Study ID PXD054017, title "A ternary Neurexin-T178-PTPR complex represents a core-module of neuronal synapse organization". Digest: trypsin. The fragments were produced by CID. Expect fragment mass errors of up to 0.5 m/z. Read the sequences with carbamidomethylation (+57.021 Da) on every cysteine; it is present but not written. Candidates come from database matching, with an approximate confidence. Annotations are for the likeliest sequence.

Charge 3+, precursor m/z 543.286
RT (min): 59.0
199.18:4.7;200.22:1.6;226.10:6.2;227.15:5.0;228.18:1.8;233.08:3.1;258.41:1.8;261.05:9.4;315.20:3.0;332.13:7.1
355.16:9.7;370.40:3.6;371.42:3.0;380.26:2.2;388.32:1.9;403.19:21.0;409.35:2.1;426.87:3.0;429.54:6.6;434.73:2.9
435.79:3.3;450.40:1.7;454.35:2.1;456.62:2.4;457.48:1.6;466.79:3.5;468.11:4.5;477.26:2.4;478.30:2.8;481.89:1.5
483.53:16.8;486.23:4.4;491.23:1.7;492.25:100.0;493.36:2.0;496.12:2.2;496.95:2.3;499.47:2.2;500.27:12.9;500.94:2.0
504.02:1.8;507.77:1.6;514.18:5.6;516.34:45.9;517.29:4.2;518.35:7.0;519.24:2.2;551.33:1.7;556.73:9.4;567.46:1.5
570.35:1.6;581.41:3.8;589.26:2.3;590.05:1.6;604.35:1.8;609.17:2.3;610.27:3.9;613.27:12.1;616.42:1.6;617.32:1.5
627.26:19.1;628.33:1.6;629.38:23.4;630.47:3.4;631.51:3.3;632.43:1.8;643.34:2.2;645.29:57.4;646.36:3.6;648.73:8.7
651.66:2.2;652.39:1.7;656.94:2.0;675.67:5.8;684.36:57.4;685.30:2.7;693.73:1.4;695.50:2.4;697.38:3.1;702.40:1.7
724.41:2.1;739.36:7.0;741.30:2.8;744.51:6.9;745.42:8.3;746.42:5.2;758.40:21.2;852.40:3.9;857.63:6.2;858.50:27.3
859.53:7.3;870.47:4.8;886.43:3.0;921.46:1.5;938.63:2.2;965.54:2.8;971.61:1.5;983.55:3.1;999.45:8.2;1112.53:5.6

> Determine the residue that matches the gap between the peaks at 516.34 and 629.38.
The distance between the peaks is 113.04, which fits the residue mass of leucine or isoleucine (L/I), 113.08.

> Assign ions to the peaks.
y3 at 332.13, y4 at 403.19, y5 at 516.34, y6 at 629.38, y7 at 758.40, y8 at 886.43, y9 at 983.55, y9^2 at 492.25, y13^2 at 684.36, b2 at 261.05, b6 at 645.29, b8 at 870.47, b9 at 999.45, b9^2 at 500.27, b10 at 1112.53, b10^2 at 556.73, b11^2 at 613.27, b12^2 at 648.73, y9-H2O at 965.54, y9-H2O^2 at 483.53, b5-H2O at 514.18, b6-H2O at 627.26, b8-H2O at 852.40, a2 at 233.08, y5 M+1 at 517.29, b6-H2O M+1 at 628.33, y6 M+1 at 630.47, b6 M+1 at 646.36

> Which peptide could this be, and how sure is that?
MEPSSLPQEIIANAK
Probability correct: 99%
Alternative assignments: none

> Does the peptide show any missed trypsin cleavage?
No missed sites.

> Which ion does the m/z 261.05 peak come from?
The ion observed at m/z 261.05 is b2. It represents the first 2 residues (ME), charge 1+.

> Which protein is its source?
Voltage-dependent R-type calcium channel subunit alpha-1E (Cacna1e, Q61290, Mus musculus), residues 1905 to 1919.